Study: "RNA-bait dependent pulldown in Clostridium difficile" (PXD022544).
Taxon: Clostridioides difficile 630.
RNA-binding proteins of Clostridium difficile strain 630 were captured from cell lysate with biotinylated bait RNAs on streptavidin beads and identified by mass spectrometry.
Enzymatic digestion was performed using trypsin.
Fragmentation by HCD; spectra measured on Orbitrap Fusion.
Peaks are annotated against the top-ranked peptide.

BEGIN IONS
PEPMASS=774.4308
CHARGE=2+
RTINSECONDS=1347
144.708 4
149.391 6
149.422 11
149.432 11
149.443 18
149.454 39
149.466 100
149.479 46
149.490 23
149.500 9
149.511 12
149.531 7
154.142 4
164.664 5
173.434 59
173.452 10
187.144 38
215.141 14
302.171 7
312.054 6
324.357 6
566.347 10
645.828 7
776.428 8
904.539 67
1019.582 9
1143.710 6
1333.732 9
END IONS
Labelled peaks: y5 at 566.35, y9 at 904.54, y10 +D at 1019.58, y14 at 1333.73, b2 +TL at 215.14, b3 +S at 302.17, a2 at 187.14
Match: TLSGGIDPGALHGPKK
How sure: 0.90
Runners-up: none close
Modified residues: none; Molecular formula: C68H114N20O21; Mass error: +0.2 ppm; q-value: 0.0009; Residues whose order the peaks leave open: T1-L2, G4-I6, P8-L11, H12-K16